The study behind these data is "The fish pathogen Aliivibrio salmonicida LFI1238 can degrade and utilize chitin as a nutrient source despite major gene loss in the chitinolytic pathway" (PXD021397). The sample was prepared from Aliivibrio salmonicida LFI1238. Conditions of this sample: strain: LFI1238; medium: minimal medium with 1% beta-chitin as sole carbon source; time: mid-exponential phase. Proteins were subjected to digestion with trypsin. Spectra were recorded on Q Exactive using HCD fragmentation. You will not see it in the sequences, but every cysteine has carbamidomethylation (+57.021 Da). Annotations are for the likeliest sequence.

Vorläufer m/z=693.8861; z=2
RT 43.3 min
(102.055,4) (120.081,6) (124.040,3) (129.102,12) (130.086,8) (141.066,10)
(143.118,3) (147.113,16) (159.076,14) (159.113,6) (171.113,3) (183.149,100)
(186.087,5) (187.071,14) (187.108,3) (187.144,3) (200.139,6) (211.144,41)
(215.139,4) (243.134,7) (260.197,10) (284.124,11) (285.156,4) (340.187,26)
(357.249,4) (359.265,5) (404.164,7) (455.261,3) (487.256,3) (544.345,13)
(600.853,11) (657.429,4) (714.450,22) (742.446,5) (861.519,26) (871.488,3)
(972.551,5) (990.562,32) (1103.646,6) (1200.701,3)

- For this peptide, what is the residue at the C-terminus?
  K = lysine.

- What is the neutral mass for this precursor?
  1385.758 Da [(m/z − 1.00728) × 2].

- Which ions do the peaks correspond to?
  [(147.113, "y1 +K"), (260.197, "y2 +I"), (359.265, "y3 +V"), (544.345, "y5 +GQ"), (657.429, "y6 +L"), (714.450, "y7 +G"), (861.519, "y8 +F"), (990.562, "y9 +E"), (1103.646, "y10 +I"), (1200.701, "y11 +P"), (600.853, "y11 2+"), (187.071, "b2 +GE"), (284.124, "b3 +P"), (129.102, "y1-H2O"), (130.086, "y1-NH3"), (972.551, "y9-H2O"), (159.076, "a2"), (143.118, "internal GL-CO"), (171.113, "internal GL"), (183.149, "internal PI-CO"), (186.087, "internal GQ"), (211.144, "internal PI"), (215.139, "internal IE-CO"), (243.134, "internal IE"), (285.156, "internal GQV"), (340.187, "internal EPI"), (487.256, "internal PIEF"), (102.055, "imm. E"), (120.081, "imm. F")]

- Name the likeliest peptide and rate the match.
  GEPIEFGLGQVIK, 0.99

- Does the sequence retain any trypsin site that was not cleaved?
  There are none.

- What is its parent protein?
  Peptidyl-prolyl cis-trans isomerase (fkpA, B6ERX2), residues 96 to 108.